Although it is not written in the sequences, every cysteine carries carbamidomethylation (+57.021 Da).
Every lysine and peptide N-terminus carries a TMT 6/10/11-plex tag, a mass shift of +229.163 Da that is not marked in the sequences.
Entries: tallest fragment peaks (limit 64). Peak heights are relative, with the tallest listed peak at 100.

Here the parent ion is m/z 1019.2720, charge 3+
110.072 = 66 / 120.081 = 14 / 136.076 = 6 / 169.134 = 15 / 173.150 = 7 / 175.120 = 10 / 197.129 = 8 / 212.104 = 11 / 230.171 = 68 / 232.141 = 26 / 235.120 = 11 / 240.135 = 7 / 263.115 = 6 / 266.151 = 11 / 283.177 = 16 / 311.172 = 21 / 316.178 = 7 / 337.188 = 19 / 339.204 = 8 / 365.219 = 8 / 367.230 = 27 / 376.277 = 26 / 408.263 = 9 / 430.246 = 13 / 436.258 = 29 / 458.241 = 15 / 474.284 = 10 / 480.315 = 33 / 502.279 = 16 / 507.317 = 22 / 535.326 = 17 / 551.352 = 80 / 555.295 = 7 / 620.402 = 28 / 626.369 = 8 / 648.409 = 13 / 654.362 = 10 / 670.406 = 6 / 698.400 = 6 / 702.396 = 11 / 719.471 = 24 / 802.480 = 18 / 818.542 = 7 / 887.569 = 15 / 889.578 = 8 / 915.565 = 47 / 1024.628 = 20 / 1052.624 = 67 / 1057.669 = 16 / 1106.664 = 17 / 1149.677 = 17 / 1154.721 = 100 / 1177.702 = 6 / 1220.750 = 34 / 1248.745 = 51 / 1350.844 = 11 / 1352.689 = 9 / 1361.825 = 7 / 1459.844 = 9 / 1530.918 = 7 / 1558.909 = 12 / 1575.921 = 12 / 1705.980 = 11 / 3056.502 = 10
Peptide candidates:
* HLAPPGLHPVPGGVFPVPPAAVVLMK (0.99)
Formula: C141[13C]8H237N33[15N]2O31S
Monoisotopic mass: 3054.7975 Da
Error: -1.1 ppm
Bonds covered: 20 of 25
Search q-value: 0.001
Observed mass: 3054.794 Da
Peak labels: imm H 110.07 | imm F 120.08 | internal-PV-28 169.13 | internal-PV 197.13 | internal-PGG 212.10 | cleaved tag 230.17 | internal-HP 235.12 | internal-PAA 240.14 | internal-APP 266.15 | internal-VPGG 311.17 | internal-PPAA 337.19 | internal-PAAV 339.20 | internal-PPGL 365.22 | b1 367.23 | y1 376.28 | internal-PPAAV 436.26 | internal-PGGVF 458.24 | b2 480.32 | internal-PPGLH 502.28 | y2 507.32 | internal-PPAAVV 535.33 | b3 551.35 | internal-PGGVFP 555.30 | y3 620.40 | b4 648.41 | y4 719.47 | b6 802.48 | y5 818.54 | a7 887.57 | y6 889.58 | b7 915.57 | a8 1024.63 | b8 1052.62 | y8 1057.67 | b9 1149.68 | y9 1154.72 | a10 1220.75 | b10 1248.75 | y11 1350.84 | b13 1459.84 | a14 1530.92 | b14 1558.91 | b15 1705.98

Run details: The sample is from Homo sapiens. Recorded for this sample: strain: iPSC line with NKX2-1 GFP and SFTPC tdTomato reporters; material: iPSC-derived alveolar epithelial type 2 cells; genotype: doxycycline-inducible KRAS G12D in AAVS1; extract: whole proteome; tmt mix: doxycycline vs vehicle. Digestion was done with trypsin. Tandem mass spectra were obtained on Q Exactive HF-X. Processing: isotope clusters collapsed and converted to charge 1; other peaks left as measured.